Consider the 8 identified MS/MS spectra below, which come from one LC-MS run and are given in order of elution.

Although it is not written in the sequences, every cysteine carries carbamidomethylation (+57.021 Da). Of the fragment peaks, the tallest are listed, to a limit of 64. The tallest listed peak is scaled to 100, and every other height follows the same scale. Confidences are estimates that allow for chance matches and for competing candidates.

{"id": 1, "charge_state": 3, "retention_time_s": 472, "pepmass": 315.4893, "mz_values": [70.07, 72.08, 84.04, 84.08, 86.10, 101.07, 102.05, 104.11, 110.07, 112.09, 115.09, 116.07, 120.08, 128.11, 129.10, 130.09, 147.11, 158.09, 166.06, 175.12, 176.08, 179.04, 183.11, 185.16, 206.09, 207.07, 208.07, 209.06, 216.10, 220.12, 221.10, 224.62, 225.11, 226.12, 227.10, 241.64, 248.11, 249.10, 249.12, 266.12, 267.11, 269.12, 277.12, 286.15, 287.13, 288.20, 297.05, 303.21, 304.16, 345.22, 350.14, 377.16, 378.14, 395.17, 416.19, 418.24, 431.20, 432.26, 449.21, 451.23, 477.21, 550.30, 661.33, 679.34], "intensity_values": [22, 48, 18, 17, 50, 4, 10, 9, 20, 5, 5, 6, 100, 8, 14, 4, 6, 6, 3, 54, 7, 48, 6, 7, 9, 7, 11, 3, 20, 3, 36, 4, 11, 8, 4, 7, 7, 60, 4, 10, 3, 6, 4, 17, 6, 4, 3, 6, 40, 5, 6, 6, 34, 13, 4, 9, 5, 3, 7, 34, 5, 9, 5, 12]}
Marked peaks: 72.08 -> Imm-V, 84.04 -> Imm-E-H2O, 101.07 -> a1, 102.05 -> Imm-E, 110.07 -> Imm-H, 112.09 -> Imm-R-NH3, 120.08 -> Imm-F, 158.09 -> y1-NH3, 175.12 -> y1, 226.12 -> y3^2, 248.11 -> b2-H2O, 249.10 -> b2-NH3, 249.12 -> int(FE-CO), 266.12 -> b2, 267.11 -> int(HE), 277.12 -> int(FE), 286.15 -> y2-H2O, 287.13 -> y2-NH3, 304.16 -> y2, 377.16 -> b3-H2O, 378.14 -> b3-NH3, 395.17 -> b3, 451.23 -> y3, 477.21 -> b4-NH3, 550.30 -> y4, 661.33 -> y5-H2O, 679.34 -> y5
Likeliest peptide: QHEVFER
Confidence: confident

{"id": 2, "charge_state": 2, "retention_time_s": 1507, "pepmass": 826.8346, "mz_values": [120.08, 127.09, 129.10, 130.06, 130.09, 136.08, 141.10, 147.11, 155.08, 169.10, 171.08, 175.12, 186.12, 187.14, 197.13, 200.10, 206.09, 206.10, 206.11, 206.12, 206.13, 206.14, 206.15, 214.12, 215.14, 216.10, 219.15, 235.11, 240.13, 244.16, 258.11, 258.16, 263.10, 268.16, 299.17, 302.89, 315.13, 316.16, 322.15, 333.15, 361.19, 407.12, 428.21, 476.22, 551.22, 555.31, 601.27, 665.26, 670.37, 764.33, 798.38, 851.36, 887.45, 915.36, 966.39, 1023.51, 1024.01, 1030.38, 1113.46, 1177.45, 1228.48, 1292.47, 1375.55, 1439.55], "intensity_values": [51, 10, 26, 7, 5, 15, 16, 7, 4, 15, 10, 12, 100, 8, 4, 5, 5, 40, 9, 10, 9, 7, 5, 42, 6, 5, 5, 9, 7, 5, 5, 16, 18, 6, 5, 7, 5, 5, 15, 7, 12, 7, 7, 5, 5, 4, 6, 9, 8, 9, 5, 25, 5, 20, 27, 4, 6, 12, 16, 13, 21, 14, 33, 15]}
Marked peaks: 120.08 -> Imm-F, 136.08 -> Imm-Y, 175.12 -> y1, 186.12 -> a2, 214.12 -> b2, 235.11 -> int(FD-CO), 258.16 -> y2-CH4SO, 263.10 -> int(FD), 322.15 -> y2, 361.19 -> b3, 476.22 -> b4, 551.22 -> y4, 601.27 -> y5-CH4SO, 665.26 -> y5, 764.33 -> y6-CH4SO, 851.36 -> y7-CH4SO, 915.36 -> y7, 966.39 -> y8-CH4SO, 1030.38 -> y8, 1113.46 -> y9-CH4SO, 1177.45 -> y9, 1228.48 -> y10-CH4SO, 1292.47 -> y10, 1375.55 -> y11-CH4SO, 1439.55 -> y11
Likeliest peptide: NVFDFDSYNNDM[+15.9949]R
Confidence: confident

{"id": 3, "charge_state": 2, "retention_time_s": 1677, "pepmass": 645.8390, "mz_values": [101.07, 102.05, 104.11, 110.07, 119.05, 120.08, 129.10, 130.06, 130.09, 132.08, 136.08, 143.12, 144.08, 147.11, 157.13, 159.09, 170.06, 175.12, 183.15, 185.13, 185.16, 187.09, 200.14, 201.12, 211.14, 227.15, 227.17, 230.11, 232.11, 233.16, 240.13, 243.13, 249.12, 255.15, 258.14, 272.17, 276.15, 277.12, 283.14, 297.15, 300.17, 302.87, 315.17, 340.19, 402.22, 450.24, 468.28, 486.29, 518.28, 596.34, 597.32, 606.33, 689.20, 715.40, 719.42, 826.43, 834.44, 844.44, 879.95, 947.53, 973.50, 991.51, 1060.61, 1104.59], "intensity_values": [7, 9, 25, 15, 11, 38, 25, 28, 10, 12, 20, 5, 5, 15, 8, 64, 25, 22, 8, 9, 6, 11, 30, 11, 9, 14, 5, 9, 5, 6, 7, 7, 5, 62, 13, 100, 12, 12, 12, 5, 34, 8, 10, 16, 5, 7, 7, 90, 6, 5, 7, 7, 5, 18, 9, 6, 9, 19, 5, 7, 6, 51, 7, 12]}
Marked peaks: 101.07 -> Imm-Q, 102.05 -> Imm-E, 120.08 -> Imm-F, 129.10 -> y1-H2O, 130.09 -> y1-NH3, 147.11 -> y1, 159.09 -> Imm-W, 183.15 -> int(PL-CO), 211.14 -> int(PL), 230.11 -> int(TQ), 243.13 -> int(LE), 249.12 -> int(FE-CO), 258.14 -> y2-H2O, 272.17 -> a2, 276.15 -> y2, 277.12 -> int(FE), 300.17 -> b2, 340.19 -> int(PLE), 468.28 -> y4-H2O, 486.29 -> y4, 596.34 -> y5-H2O, 597.32 -> y5-NH3, 715.40 -> y6, 826.43 -> y7-H2O, 844.44 -> y7, 973.50 -> y8-H2O, 991.51 -> y8, 1104.59 -> y9
Likeliest peptide: WLFETQPLEK
Confidence: confident

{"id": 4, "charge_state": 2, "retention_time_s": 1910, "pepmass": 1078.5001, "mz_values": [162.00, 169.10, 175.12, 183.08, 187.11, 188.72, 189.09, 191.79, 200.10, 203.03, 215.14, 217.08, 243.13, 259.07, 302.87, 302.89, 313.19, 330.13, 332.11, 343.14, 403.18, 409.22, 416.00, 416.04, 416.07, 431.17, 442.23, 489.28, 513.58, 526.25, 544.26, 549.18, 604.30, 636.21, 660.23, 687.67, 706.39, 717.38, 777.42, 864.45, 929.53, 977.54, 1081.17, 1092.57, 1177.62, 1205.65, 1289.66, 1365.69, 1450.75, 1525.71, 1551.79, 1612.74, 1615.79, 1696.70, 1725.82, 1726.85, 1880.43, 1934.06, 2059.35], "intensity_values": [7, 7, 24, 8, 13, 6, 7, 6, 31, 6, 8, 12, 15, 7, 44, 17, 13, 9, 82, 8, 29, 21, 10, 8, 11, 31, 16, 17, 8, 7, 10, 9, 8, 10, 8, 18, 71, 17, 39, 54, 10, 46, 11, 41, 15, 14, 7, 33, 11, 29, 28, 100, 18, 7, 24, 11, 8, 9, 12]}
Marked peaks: 169.10 -> int(AP), 175.12 -> y1, 189.09 -> a2, 217.08 -> b2, 330.13 -> int(DDV), 332.11 -> b3, 403.18 -> a4, 409.22 -> y3, 431.17 -> b4, 489.28 -> y9^2, 526.25 -> b5-H2O, 544.26 -> b5, 549.18 -> int(CCLD), 706.39 -> y6, 777.42 -> y7, 864.45 -> y8, 977.54 -> y9, 1092.57 -> y10, 1205.65 -> y11, 1365.69 -> y12, 1525.71 -> y13, 1612.74 -> y14, 1725.82 -> y15
Likeliest peptide: TDDVISCCLDLSAPSISFR
Confidence: confident

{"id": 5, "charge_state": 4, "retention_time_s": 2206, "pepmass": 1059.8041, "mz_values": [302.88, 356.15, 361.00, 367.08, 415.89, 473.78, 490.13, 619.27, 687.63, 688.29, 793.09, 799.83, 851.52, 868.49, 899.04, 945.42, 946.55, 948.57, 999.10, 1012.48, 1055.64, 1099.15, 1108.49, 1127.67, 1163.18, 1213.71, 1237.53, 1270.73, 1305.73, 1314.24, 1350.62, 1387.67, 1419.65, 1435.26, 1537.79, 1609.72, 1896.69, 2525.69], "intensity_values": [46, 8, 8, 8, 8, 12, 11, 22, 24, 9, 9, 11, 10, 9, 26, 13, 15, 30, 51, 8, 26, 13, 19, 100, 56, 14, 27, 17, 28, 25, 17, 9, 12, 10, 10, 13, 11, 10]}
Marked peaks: 473.78 -> y9^2, 619.27 -> b11^2, 688.29 -> b6, 899.04 -> y17^2, 945.42 -> b9, 946.55 -> y9, 948.57 -> y18^2, 999.10 -> y19^2, 1055.64 -> y20^2, 1099.15 -> y21^2, 1108.49 -> b10, 1127.67 -> y22^2, 1163.18 -> y23^2, 1213.71 -> y24^2, 1237.53 -> b11, 1270.73 -> y25^2, 1305.73 -> y26-NH3^2, 1314.24 -> y26^2, 1350.62 -> b12, 1609.72 -> b14
Likeliest peptide: EASREDVGTYELCVSNTAGSITVPITVIVLDRPGPPGPIR
Confidence: fairly confident

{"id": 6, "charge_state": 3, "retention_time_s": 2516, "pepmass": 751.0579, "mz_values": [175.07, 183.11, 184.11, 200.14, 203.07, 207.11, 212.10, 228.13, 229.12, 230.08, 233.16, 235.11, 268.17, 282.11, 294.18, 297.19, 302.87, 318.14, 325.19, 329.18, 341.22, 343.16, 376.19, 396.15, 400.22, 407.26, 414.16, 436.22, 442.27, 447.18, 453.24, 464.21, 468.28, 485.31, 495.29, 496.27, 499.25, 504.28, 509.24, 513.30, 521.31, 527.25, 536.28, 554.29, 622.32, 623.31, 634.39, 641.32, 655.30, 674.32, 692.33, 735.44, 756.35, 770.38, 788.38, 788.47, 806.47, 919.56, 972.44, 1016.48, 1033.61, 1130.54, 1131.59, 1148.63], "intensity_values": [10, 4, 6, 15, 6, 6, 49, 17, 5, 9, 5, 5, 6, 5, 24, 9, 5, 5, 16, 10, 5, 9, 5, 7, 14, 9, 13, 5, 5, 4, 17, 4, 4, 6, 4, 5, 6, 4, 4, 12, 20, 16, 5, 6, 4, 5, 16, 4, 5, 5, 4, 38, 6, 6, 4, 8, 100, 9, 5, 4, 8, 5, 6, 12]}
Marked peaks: 175.07 -> a2, 184.11 -> int(PN-CO), 200.14 -> int(NI-CO), 203.07 -> b2, 207.11 -> int(SF-CO), 212.10 -> int(PN), 228.13 -> int(NI), 229.12 -> int(LD), 230.08 -> int(DN), 235.11 -> int(SF), 282.11 -> b3-H2O, 294.18 -> y2, 325.19 -> int(PNI), 329.18 -> int(TLN), 341.22 -> int(LNI), 343.16 -> int(LDN), 376.19 -> int(FLD), 396.15 -> b4-H2O, 400.22 -> int(NIAT), 407.26 -> y3, 414.16 -> b4, 442.27 -> int(TLNI), 453.24 -> int(PNIQ), 464.21 -> int(QTSF), 499.25 -> a5, 504.28 -> y4-NH3, 509.24 -> b5-H2O, 521.31 -> y4, 527.25 -> b5, 554.29 -> int(PNIQT), 634.39 -> y5, 641.32 -> int(PNIQTS), 655.30 -> b6, 735.44 -> y6, 756.35 -> b7, 788.47 -> y7-H2O, 806.47 -> y7, 919.56 -> y8, 972.44 -> b9-H2O, 1033.61 -> y9, 1131.59 -> y10-NH3, 1148.63 -> y10
Likeliest peptide: DSPNIQTSFLDNIATLNIFK
Confidence: confident

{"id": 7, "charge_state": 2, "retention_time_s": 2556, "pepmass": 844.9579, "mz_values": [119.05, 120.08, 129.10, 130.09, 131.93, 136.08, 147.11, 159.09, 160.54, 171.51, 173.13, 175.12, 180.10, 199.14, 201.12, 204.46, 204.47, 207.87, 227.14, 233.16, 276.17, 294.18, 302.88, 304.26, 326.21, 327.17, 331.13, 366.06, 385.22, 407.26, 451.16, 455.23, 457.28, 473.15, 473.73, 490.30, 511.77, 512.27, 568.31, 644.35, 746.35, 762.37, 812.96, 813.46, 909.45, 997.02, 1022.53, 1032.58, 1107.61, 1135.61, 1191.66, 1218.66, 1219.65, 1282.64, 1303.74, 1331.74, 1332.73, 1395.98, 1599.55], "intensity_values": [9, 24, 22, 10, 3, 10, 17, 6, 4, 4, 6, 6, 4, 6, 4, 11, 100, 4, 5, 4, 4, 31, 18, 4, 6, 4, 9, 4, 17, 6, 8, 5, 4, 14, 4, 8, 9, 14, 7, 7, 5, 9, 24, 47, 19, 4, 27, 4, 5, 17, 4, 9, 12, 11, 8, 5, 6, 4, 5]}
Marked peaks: 120.08 -> Imm-F, 129.10 -> y1-H2O, 130.09 -> y1-NH3, 147.11 -> y1, 276.17 -> y2-H2O, 294.18 -> y2, 385.22 -> b3, 407.26 -> y3, 455.23 -> b7^2, 490.30 -> y4-CH4SO, 511.77 -> b8^2, 568.31 -> b9^2, 762.37 -> b6, 812.96 -> precursor-CH4SO^2, 813.46 -> precursor-CH4SO^2 13C, 909.45 -> b7, 1022.53 -> b8, 1107.61 -> a9, 1135.61 -> b9, 1282.64 -> b10
Likeliest peptide: RLDFTEFLLM[+15.9949]IFK
Confidence: confident

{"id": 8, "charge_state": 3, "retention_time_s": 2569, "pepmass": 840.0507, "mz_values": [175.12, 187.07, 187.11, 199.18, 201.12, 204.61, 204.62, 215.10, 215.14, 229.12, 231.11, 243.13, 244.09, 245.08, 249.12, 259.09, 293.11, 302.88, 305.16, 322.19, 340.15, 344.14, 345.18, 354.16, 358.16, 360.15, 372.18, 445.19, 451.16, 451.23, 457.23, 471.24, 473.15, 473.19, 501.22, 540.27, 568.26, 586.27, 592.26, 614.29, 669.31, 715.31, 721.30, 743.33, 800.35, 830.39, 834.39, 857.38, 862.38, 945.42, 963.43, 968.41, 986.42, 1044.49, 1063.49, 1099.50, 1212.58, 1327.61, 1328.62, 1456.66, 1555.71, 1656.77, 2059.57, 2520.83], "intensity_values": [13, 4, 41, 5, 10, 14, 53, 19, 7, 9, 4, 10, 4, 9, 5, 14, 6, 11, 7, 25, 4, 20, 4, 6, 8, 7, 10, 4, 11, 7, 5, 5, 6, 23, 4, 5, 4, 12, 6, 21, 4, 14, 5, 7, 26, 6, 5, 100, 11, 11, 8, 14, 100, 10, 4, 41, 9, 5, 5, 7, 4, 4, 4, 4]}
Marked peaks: 175.12 -> y1, 187.07 -> int(EG), 187.11 -> a2, 201.12 -> int(TV), 215.10 -> b2, 215.14 -> int(EL-CO), 229.12 -> int(VE), 231.11 -> int(FT-H2O), 243.13 -> int(EL), 244.09 -> int(EGG), 245.08 -> int(ED), 249.12 -> int(FT), 259.09 -> int(EE), 293.11 -> int(EY), 305.16 -> y2-NH3, 322.19 -> y2, 340.15 -> int(VEE-H2O), 344.14 -> b3, 354.16 -> int(EEL-H2O), 358.16 -> int(VEE), 372.18 -> int(EEL), 445.19 -> a4, 451.23 -> y3, 457.23 -> int(VEDL), 471.24 -> int(VEEL), 473.19 -> b4, 501.22 -> int(EELE), 568.26 -> b5-H2O, 586.27 -> b5, 614.29 -> y4, 715.31 -> b6, 743.33 -> y5, 800.35 -> y6, 834.39 -> a7, 857.38 -> y7, 862.38 -> b7, 945.42 -> b8-H2O, 963.43 -> b8, 968.41 -> y8-H2O, 986.42 -> y8, 1044.49 -> b9-H2O, 1099.50 -> y9, 1212.58 -> y10, 1327.61 -> y11, 1328.62 -> y11 13C, 1456.66 -> y12, 1555.71 -> y13, 1656.77 -> y14
Likeliest peptide: DVEELEFTVEDLIEGGEYEFR
Confidence: confident

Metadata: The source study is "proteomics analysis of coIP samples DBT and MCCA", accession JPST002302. The sample was sourced from Mus musculus. Heart lysates in RIPA buffer immunoprecipitated with anti-DBT, anti-MCCA or IgG on protein G beads; tryptic peptides analysed label-free by nanoLC C18 on Q Exactive HF, positive ESI, data-dependent acquisition. Sample details: genotype: wild type; treatment: anti-MCCA antibody pull-down. enzyme=trypsin. Acquired with HCD fragmentation.